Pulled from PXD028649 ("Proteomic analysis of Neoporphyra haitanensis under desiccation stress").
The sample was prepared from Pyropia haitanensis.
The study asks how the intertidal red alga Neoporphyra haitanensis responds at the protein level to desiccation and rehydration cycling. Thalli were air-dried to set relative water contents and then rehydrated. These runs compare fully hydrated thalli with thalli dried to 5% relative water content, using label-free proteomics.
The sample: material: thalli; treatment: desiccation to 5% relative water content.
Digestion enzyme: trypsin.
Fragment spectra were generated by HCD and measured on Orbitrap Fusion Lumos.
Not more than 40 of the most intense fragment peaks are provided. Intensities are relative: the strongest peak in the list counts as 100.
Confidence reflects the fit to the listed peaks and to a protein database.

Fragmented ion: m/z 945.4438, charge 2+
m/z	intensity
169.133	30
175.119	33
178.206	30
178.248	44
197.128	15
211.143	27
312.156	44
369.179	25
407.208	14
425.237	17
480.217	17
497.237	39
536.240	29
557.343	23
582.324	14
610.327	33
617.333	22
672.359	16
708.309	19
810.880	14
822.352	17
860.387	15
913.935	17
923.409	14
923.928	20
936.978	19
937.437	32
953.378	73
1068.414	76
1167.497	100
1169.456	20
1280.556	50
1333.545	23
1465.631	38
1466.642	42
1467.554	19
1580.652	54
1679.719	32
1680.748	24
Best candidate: IPVDGQIVDMNGDEMTR (confident, 99%)
Molecular formula: C77H128N22O29S2
Monoisotopic mass: 1888.8659 Da
Mass error: +3.8 ppm
Share of listed intensity explained: 67%
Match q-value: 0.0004
Protein match: Uncharacterized protein (I4F81_010187, A0ACC3CBW6)
Precursor neutral mass: 1888.873 Da
Order taken from the database: I1-P2, G5-Q6, G12-D13, M15-T16
Assigned peaks: int. PV-CO = 169.133 | y1 = 175.119 | int. PV = 197.128 | b2 = 211.143 | int. PVD = 312.156 | y3 = 407.208 | b4 = 425.237 | int. PVDGQ = 497.237 | y4 = 536.240 | a6 = 582.324 | b6 = 610.327 | y6 = 708.309 | y7 = 822.352 | y8 = 953.378 | y9 = 1068.414 | y10 = 1167.497 | y11 = 1280.556 | y13 = 1465.631 | b14-NH3 = 1466.642 | y14 = 1580.652 | y15 = 1679.719